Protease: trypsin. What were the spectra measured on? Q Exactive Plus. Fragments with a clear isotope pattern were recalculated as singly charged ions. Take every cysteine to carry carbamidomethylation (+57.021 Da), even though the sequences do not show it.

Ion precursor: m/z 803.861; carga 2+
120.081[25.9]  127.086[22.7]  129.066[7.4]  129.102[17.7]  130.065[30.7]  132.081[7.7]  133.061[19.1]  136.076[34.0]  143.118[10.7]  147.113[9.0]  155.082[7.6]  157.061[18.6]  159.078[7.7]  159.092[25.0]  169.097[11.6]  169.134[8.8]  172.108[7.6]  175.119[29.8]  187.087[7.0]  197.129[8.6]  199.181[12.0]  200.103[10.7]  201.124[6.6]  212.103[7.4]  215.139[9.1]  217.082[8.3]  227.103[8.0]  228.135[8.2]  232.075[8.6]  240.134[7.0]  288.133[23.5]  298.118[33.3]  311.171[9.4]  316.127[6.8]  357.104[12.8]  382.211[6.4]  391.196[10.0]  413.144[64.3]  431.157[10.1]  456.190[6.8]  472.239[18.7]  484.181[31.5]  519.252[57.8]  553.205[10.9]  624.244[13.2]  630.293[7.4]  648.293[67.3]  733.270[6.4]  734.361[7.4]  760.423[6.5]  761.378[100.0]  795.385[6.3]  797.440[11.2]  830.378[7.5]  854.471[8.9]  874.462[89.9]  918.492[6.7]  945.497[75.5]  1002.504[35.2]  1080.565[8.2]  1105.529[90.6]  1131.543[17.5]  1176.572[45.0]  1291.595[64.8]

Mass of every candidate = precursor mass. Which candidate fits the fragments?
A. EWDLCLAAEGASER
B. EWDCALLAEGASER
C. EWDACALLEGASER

C.

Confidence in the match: 0.99
Fragment ions: y1 = 175.119; y3 = 391.196; y5 = 519.252; y6 = 648.293; y7 = 761.378; y8 = 874.462; y9 = 945.497; y10 = 1105.529; y11 = 1176.572; y12 = 1291.595; b2 = 316.127; b3 = 431.157; b6 = 733.270; y6-H2O = 630.293; b2-H2O = 298.118; b3-H2O = 413.144; b4-H2O = 484.181; a2 = 288.133; int(GA) = 129.066; int(AS) = 159.078; int(SE) = 217.082; int(AC) = 232.075; imm W = 159.092